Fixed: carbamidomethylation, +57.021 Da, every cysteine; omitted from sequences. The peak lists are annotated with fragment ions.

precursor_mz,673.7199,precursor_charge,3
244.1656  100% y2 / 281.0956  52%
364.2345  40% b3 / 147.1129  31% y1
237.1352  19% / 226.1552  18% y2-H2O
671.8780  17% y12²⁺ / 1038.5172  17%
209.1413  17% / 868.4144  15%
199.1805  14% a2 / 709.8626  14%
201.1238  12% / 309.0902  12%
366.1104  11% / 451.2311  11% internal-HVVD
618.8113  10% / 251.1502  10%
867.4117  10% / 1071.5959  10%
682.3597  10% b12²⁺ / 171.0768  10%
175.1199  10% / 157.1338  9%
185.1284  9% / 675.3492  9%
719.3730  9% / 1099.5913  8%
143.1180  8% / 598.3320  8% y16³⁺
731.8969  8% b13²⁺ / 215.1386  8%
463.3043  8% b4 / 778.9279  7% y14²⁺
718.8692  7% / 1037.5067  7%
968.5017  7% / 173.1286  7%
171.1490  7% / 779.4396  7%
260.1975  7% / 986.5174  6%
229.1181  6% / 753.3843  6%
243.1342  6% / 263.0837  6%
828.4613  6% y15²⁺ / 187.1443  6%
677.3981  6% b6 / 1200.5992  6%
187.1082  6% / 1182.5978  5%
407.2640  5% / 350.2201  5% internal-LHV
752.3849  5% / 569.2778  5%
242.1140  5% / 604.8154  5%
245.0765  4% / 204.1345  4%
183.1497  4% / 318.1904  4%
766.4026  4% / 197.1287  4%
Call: ILHVVDPFRGDNVLSIPK
P(correct): 90%
Elemental formula: C93H151N25O25
Error: +3.3 ppm
Matched intensity: 40%
Backbone bonds with an ion: 8 of 17
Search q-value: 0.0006
Organism: Caenorhabditis elegans
Precursor neutral mass: 2018.138 Da
Residues whose order the peaks leave open: V5-D6, P7-N12, L14-I16

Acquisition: The study's record names Caenorhabditis elegans and Homo sapiens. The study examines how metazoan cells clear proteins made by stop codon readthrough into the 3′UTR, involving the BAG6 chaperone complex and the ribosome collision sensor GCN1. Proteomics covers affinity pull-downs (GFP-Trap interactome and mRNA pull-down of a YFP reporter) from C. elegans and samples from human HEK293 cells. The protease used was trypsin. Recorded with HCD fragmentation (instrument: Q Exactive HF).